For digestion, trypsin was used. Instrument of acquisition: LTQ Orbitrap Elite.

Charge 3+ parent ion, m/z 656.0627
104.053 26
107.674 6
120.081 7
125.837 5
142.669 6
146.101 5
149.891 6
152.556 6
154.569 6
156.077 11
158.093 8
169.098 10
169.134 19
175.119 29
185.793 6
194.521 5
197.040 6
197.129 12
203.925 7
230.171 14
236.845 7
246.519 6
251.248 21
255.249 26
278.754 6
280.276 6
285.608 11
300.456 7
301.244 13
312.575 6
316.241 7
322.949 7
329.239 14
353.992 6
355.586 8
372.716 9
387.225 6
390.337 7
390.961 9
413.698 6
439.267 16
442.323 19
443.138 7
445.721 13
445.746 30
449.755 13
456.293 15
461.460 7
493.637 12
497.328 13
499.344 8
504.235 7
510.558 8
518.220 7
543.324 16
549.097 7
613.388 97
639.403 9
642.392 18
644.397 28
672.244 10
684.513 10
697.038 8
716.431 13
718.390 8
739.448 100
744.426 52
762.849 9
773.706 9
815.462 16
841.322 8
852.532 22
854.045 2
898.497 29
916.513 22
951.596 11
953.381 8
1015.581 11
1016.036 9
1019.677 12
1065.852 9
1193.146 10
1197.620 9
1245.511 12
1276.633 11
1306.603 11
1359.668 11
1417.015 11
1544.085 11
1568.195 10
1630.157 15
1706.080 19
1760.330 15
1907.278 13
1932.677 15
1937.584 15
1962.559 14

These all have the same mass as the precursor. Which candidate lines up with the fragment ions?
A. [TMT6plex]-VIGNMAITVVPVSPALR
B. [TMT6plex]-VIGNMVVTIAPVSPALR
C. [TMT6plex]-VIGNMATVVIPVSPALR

C, i.e. [TMT6plex]-VIGNMATVVIPVSPALR. b and y ions matched: 11 for A, 10 for B and 15 for C.

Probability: 0.99
Fragment assignments: 739.448: y7 | 613.388: b4 | 744.426: b5 | 175.119: y1 | 898.497: b7-H2O | 104.053: M immonium | 916.513: b7 | 852.532: y8 | 169.134: int PV-CO | 442.323: b2 | 642.392: y6 | 543.324: y5 | 439.267: y4-NH3 | 815.462: b6 | 456.293: y4 | 230.171: intact tag | 329.239: b1 | 716.431: a5 | 301.244: a1 | 197.129: int PV | 1015.581: b8 | 951.596: y9 | 169.098: int PA | 499.344: b3 | 158.093: y1-NH3